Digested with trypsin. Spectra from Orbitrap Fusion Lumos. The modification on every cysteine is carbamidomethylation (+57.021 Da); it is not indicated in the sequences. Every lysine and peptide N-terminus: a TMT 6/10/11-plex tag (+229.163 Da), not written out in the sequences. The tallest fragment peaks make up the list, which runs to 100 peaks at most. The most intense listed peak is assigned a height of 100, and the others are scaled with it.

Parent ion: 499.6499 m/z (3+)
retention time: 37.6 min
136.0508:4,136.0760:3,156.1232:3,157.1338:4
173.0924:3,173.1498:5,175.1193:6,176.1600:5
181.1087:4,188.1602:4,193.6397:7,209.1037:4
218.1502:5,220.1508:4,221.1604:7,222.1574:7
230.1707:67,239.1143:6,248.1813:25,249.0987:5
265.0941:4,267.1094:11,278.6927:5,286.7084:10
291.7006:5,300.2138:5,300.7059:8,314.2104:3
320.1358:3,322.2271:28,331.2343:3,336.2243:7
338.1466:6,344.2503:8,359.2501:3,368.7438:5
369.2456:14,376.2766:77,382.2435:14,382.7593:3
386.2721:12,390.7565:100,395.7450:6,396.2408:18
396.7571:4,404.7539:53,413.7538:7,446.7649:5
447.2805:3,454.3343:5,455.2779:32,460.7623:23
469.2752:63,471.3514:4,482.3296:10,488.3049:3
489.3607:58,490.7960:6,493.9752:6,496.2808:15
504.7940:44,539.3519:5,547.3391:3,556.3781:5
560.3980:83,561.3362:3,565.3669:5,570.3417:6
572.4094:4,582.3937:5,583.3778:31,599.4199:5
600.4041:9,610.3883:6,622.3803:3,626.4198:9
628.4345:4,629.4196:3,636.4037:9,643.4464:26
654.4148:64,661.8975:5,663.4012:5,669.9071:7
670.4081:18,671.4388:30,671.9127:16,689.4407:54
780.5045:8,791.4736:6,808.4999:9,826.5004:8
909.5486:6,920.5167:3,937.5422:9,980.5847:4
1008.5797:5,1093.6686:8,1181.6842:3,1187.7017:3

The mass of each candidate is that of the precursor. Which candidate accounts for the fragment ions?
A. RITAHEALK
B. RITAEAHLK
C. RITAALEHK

The answer is A, RITAHEALK.

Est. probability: 0.99
Peak assignments: 376.2766 is y1 | 489.3607 is y2 | 560.3980 is y3 | 689.4407 is y4 | 826.5004 is y5 | 413.7538 is y5(2+) | 386.2721 is b1 | 193.6397 is b1(2+) | 600.4041 is b3 | 300.7059 is b3(2+) | 671.4388 is b4 | 336.2243 is b4(2+) | 808.4999 is b5 | 404.7539 is b5(2+) | 937.5422 is b6 | 469.2752 is b6(2+) | 1008.5797 is b7 | 504.7940 is b7(2+) | 561.3362 is b8(2+) | 359.2501 is y1-NH3 | 471.3514 is y2-H2O | 490.7960 is y7-H2O(2+) | 1093.6686 is y8-H2O | 482.3296 is b2-NH3 | 582.3937 is b3-H2O | 583.3778 is b3-NH3 | 291.7006 is b3-H2O(2+) | 654.4148 is b4-NH3 | 791.4736 is b5-NH3 | 395.7450 is b5-H2O(2+) | 396.2408 is b5-NH3(2+) | 920.5167 is b6-NH3 | 460.7623 is b6-NH3(2+) | 496.2808 is b7-NH3(2+) | 572.4094 is a3 | 643.4464 is a4 | 780.5045 is a5 | 909.5486 is a6 | 980.5847 is a7 | 493.9752 is precursor-NH3(3+) | 173.0924 is int TA | 181.1087 is int AH-CO | 209.1037 is int AH | 239.1143 is int HE-CO | 249.0987 is int HE-H2O | 267.1094 is int HE | 320.1358 is int AHE-H2O | 338.1466 is int AHE | 230.1707 is intact tag